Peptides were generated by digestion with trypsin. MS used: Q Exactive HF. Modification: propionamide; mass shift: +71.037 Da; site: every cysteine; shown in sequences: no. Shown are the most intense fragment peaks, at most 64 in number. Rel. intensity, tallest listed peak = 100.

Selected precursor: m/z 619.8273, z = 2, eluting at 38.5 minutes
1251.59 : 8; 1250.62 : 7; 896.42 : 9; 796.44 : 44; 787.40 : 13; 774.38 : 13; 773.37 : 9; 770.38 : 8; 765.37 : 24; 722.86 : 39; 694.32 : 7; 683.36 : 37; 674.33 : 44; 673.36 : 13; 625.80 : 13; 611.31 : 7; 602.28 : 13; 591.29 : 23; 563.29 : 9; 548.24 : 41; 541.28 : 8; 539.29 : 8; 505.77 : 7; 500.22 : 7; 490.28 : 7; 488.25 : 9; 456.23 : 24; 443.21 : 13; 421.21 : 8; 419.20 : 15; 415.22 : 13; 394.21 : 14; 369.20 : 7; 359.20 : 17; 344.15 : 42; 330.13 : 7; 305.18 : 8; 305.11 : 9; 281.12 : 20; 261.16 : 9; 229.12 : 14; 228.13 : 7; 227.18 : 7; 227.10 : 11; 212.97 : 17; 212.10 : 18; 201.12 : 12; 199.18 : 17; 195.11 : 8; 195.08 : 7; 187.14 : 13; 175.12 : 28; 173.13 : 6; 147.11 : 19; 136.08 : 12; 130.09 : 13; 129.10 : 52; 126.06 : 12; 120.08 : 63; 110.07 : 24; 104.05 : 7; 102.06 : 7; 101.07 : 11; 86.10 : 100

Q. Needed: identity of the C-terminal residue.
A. It is arginine (R).

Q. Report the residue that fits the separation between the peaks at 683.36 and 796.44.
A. They sit 113.08 apart, and that matches leucine or isoleucine (L/I) (residue mass 113.08).

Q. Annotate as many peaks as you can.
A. 175.12 -> y1+ +R | 369.20 -> y3+ +GH | 456.23 -> y4+ +S | 683.36 -> y6+ +NI | 796.44 -> y7+ +I | 505.77 -> y9++ +DV | 563.29 -> y10++ +D | 229.12 -> b2+ +ID | 344.15 -> b3+ +D | 443.21 -> b4+ +V | 201.12 -> a2+ | 415.22 -> a4+ | 611.31 -> precursor-NH3++ | 330.13 -> internal DDV | 86.10 -> L/I immonium | 110.07 -> H immonium

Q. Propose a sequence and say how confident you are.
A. IDDVINISGHR
P(correct): 99%
Likely also present: NPSLPPPEKMPEAYSAK, charge 3, m/z 619.31; its peaks: 147.11 -> y1+ | 212.10 -> b2+ | 305.18 -> y3+ | 765.37 -> y7+ | 896.42 -> y8+ | 1250.62 -> y11+